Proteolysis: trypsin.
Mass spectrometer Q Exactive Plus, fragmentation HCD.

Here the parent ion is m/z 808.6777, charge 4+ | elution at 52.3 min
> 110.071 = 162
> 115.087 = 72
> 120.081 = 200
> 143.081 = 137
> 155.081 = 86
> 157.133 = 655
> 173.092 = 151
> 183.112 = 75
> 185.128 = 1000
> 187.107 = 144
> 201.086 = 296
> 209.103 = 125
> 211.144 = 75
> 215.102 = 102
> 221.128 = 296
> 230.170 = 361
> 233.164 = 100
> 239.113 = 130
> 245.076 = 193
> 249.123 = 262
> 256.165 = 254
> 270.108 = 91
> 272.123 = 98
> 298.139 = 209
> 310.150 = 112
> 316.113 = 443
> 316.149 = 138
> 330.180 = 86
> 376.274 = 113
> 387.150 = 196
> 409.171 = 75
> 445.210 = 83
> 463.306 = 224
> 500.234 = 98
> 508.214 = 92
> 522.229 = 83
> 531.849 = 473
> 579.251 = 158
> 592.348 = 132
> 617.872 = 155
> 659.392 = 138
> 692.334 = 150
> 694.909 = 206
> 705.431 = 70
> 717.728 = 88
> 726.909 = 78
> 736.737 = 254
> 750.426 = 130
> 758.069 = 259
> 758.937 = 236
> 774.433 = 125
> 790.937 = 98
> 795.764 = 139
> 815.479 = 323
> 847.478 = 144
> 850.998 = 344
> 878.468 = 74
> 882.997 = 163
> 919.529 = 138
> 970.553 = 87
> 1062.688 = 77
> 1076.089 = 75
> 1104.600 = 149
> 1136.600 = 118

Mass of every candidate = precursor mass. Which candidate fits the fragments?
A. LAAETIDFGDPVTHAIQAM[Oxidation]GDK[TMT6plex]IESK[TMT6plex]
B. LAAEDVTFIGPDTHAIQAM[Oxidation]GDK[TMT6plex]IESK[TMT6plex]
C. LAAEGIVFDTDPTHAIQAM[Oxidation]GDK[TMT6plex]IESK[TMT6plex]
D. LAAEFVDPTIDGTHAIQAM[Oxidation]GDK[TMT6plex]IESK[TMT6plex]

Answer: B, LAAEDVTFIGPDTHAIQAM[Oxidation]GDK[TMT6plex]IESK[TMT6plex].

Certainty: 0.99
Fragment annotation: y1 = 376.274, y2 = 463.306, y3 = 592.348, y4 = 705.431, y5 = 1062.688, y5 2+ = 531.849, y7 2+ = 617.872, y9 2+ = 726.909, y10 2+ = 790.937, y11 2+ = 847.478, y12 2+ = 882.997, y17 2+ = 1136.600, y17 3+ = 758.069, y18 3+ = 795.764, y20 3+ = 878.468, b2 = 185.128, b3 = 256.165, b5 = 500.234, y9-CH4SO 2+ = 694.909, y10-CH4SO 2+ = 758.937, y11-CH4SO 2+ = 815.479, y12-CH4SO 2+ = 850.998, y17-CH4SO 2+ = 1104.600, a2 = 157.133, AA-CO internal = 115.087, AA internal = 143.081, GP internal = 155.081, AE-CO internal = 173.092, DV-CO internal = 187.107, AE internal = 201.086, HA internal = 209.103, DV internal = 215.102, TF-CO internal = 221.128, TH internal = 239.113, ED internal = 245.076, TF internal = 249.123, GPD internal = 270.108, AAE internal = 272.123, DVT-H2O internal = 298.139, THA internal = 310.150, AED internal = 316.113, DVT internal = 316.149, AAED internal = 387.150, PDTHA internal = 522.229, Imm-H = 110.071, Imm-F = 120.081, intact tag = 230.170